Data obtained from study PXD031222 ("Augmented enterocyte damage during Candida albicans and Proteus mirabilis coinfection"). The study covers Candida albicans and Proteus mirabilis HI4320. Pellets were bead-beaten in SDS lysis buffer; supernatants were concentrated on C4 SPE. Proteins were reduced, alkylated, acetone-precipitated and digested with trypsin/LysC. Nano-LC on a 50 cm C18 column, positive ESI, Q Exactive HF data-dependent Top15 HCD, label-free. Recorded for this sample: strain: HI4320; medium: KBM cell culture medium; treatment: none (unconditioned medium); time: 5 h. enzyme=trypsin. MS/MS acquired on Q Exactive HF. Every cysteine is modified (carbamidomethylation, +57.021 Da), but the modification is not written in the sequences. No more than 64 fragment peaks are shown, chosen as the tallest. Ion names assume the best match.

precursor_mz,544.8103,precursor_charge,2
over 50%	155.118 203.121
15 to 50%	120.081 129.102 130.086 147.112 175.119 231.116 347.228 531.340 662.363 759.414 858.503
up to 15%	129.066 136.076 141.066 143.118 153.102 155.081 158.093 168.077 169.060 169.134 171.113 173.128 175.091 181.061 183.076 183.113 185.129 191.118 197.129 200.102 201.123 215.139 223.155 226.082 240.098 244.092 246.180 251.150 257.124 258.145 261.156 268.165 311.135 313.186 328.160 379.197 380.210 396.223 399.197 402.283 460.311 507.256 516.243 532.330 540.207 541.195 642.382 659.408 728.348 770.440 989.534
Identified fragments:
mz,ion
147.112,y1
246.180,y2
347.228,y3
460.311,y4
659.408,y6
858.503,y8
989.534,y9
231.116,b2
129.102,y1-H2O
130.086,y1-NH3
642.382,y6-NH3
770.440,y7-NH3
203.121,a2
313.186,internal-QAL
328.160,internal-AQQ
399.197,internal-AQQA
Match: VMAQQALTVK (very strong)
Monoisotopic mass: 1087.6060 Da; Mass error: +0.1 ppm; Explained intensity: 37%; Protein's organism: Proteus mirabilis; Precursor neutral mass: 1087.606 Da